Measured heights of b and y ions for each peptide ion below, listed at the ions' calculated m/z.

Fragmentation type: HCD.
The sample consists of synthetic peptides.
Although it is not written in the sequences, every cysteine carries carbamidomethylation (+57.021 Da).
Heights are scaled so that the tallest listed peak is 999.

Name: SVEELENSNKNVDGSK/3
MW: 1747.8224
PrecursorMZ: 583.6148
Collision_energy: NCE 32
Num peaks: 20
147.113 130 y1
187.108 529 b2
234.145 110 y2
291.166 440 y3
316.150 130 b3
406.193 270 y4
474.741 30 y9^2
505.262 120 y5
531.762 210 y10^2
596.284 330 y11^2
619.305 190 y6
652.826 400 y12^2
717.347 360 y13^2
747.400 30 y7
781.868 999 y14^2
861.442 100 y8
948.474 180 y9
1062.517 270 y10
1191.560 110 y11
1304.644 40 y12

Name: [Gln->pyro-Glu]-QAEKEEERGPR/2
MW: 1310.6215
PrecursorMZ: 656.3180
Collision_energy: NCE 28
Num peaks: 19
175.119 170 y1
183.076 10 b2
272.172 100 y2
307.672 30 y5^2
329.193 280 y3
372.193 70 y6^2
436.715 50 y7^2
440.214 50 b4
485.294 450 y4
500.762 999 y8^2
565.283 40 y9^2
569.257 220 b5
614.337 340 y5
698.299 260 b6
743.379 150 y6
827.342 160 b7
983.443 90 b8
1040.464 30 b9
1137.517 60 b10

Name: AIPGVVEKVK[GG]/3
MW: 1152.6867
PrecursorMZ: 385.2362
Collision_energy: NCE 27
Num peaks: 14
185.128 390 b2
261.156 270 y1
309.184 40 y4^2
339.203 30 b4
358.719 20 y5^2
360.224 220 y2
408.253 20 y6^2
438.271 20 b5
485.290 999 y8^2
488.319 230 y3
617.362 420 y4
716.430 629 y5
815.499 300 y6
872.520 539 y7

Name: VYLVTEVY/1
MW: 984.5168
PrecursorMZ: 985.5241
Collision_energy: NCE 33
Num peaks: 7
182.081 50 y1
263.139 999 b2
281.150 120 y2
376.223 869 b3
475.292 130 b4
576.339 60 b5
705.382 180 b6

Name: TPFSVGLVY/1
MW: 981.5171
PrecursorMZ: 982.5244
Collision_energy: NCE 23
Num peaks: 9
346.176 30 b3
433.208 60 b4
532.277 220 b5
550.324 40 y5
589.298 120 b6
637.356 50 y6
702.382 519 b7
784.424 40 y7
801.451 999 b8

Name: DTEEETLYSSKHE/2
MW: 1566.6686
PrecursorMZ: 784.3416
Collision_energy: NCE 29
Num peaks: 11
217.082 629 b2
346.124 539 b3
475.167 300 b4
482.740 50 y8^2
547.262 100 y9^2
604.210 220 b5
611.783 300 y10^2
726.828 150 y12^2
964.473 929 y8
1093.516 999 y9
1222.559 599 y10

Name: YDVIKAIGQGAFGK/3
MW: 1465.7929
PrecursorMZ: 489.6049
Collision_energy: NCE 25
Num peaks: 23
147.113 30 y1
204.134 70 y2
279.098 509 b2
304.164 20 y6^2
332.674 20 y7^2
351.203 70 y3
378.166 100 b3
389.216 10 y8^2
422.240 30 y4
479.261 250 y5
488.782 440 y10^2
491.250 30 b4
545.324 480 y11^2
594.859 889 y12^2
607.320 50 y6
652.372 999 y13^2
664.341 290 y7
690.382 60 b6
777.425 120 y8
803.466 30 b7
848.462 210 y9
860.488 20 b8
976.557 60 y10

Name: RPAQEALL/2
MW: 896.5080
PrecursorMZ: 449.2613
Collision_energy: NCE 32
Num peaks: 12
132.102 300 y1
227.132 30 b4^2
245.186 120 y2
254.161 80 b2
291.653 80 b5^2
325.198 40 b3
327.172 100 b6^2
383.714 20 b7^2
453.257 120 b4
582.299 699 b5
653.337 999 b6
766.421 400 b7

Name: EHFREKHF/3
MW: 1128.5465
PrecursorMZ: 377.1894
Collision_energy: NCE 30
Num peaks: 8
166.086 999 y1
267.109 247 b2
303.145 322 y2
358.696 419 y5^2
432.230 569 y6^2
482.741 462 b7^2
500.759 193 y7^2
827.416 193 b6

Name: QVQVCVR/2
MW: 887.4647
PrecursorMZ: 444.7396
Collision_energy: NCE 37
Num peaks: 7
175.119 414 y1
228.134 149 b2
274.187 149 y2
434.218 563 y3
533.286 584 y4
661.345 999 y5
760.413 117 y6

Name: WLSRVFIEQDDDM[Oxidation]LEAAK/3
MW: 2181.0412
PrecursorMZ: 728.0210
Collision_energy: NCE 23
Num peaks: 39
147.113 154 y1
218.150 138 y2
289.187 261 y3
300.171 246 b2
395.224 138 b6^2
418.230 154 y4
451.766 154 b7^2
454.705 61 y8^2
512.219 92 y9^2
516.287 277 b8^2
531.314 108 y5
543.304 46 b4
576.248 292 y10^2
580.317 215 b9^2
637.830 169 b10^2
640.769 169 y11^2
642.372 108 b5
678.349 123 y6
695.344 123 b11^2
697.311 123 y12^2
752.857 77 b12^2
770.845 31 y13^2
789.441 338 b6
793.376 184 y7
820.380 15 y14^2
826.375 92 b13^2
898.430 15 y15^2
902.525 461 b7
908.403 338 y8
941.946 999 y16^2
947.438 77 b15^2
982.957 31 b16^2
998.488 292 y17^2
1018.475 77 b17^2
1023.430 661 y9
1031.567 384 b8
1151.489 292 y10
1159.626 61 b9
1280.531 169 y11

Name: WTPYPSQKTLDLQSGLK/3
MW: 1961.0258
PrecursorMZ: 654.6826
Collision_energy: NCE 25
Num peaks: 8
288.134 180 b2
645.393 20 y6
707.899 300 y13^2
760.420 30 y7
789.430 40 y14^2
837.957 999 y15^2
888.481 50 y16^2
974.552 10 y9